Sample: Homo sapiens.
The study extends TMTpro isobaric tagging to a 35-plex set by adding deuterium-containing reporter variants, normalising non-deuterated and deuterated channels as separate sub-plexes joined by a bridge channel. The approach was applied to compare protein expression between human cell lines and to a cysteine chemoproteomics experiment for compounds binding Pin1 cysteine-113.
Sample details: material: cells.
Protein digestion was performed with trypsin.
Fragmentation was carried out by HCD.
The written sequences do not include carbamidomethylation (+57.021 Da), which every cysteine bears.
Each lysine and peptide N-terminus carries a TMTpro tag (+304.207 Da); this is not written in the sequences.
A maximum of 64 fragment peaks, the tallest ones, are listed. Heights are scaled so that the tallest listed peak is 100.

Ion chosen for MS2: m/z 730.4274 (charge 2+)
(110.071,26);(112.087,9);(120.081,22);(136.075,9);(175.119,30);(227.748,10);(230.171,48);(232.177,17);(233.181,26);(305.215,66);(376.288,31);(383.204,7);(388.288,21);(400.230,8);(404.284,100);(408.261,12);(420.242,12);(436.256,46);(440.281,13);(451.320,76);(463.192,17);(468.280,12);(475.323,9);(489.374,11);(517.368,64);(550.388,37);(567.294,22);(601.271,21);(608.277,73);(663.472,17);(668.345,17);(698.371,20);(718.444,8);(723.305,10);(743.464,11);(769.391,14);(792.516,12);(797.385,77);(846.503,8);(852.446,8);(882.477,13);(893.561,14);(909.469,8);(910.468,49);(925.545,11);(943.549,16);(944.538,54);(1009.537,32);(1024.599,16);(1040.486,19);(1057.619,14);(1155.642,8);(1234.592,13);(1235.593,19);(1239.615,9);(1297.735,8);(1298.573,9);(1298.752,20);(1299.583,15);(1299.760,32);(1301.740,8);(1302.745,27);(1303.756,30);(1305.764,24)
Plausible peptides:
#1 MMTEIVK (99%)
Elemental formula: C52[13C]14H116N10[15N]4O17S2
Monoisotopic mass: 1458.8435 Da
Precursor mass error: -2.3 ppm
Cleavages seen: 6 of 6
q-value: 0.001
Protein match: Protein diaphanous homolog 2 (DIAPH2, O60879)
Observed mass: 1458.840 Da
Order taken from the database: none
Explained peaks:
ion	m/z
y1	451.320
y2	550.388
y3	663.472
y4	792.516
y5	893.561
y6	1024.599
b1	436.256
b2	567.294
b3	668.345
b4	797.385
b5	910.468
b6	1009.537
a1	408.261
a4	769.391
a5	882.477
tag ion	305.215